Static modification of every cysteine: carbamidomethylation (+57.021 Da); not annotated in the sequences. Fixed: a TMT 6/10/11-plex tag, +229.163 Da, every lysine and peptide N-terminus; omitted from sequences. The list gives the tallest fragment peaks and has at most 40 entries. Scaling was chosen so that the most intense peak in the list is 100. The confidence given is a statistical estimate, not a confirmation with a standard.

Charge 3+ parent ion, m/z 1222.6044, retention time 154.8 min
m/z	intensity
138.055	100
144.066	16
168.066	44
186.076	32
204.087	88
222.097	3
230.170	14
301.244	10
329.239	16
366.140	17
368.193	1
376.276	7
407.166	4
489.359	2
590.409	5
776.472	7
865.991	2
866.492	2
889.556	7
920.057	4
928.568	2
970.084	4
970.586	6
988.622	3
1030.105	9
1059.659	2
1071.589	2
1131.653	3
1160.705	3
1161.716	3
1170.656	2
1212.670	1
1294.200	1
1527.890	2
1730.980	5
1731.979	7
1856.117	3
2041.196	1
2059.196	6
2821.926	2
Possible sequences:
#1 VPGNVTAVLGETLK plus an N-glycan near 1810 Da; its composition is open - 90%
Precursor neutral mass: 3664.791 Da
Identified fragments:
138.055	100	HexNAc fragment oxonium
144.066	16	HexNAc fragment oxonium
168.066	44	HexNAc-2H2O oxonium
186.076	32	HexNAc-H2O oxonium
204.087	88	HexNAc oxonium
222.097	3	?
230.170	14	cleaved tag
301.244	10	a1
329.239	16	b1
366.140	17	HexHexNAc oxonium
368.193	1	PGNV internal
376.276	7	y1
407.166	4	?
489.359	2	y2
590.409	5	y3
776.472	7	y5
865.991	2	?
866.492	2	?
889.556	7	y6
920.057	4	?
928.568	2	Y0 2+
970.084	4	?
970.586	6	?
988.622	3	y7
1030.105	9	Y1 2+
1059.659	2	y8
1071.589	2	?
1131.653	3	Y2 2+
1160.705	3	y9
1161.716	3	y9 iso1
1170.656	2	?
1212.670	1	Y3 2+
1294.200	1	?
1527.890	2	y13
1730.980	5	?
1731.979	7	?
1856.117	3	Y0
2041.196	1	?
2059.196	6	Y1
2821.926	2	?

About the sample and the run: Material from Homo sapiens was analysed. The sample: material: lung tissue; clinical group: never-smoker lung adenocarcinoma without EGFR or ALK alteration; extract: tryptic peptides, high-pH reversed-phase fraction, global proteome; fraction: 6. Peptides were produced with trypsin as the protease. Acquisition details: instrument Q Exactive, fragmentation HCD.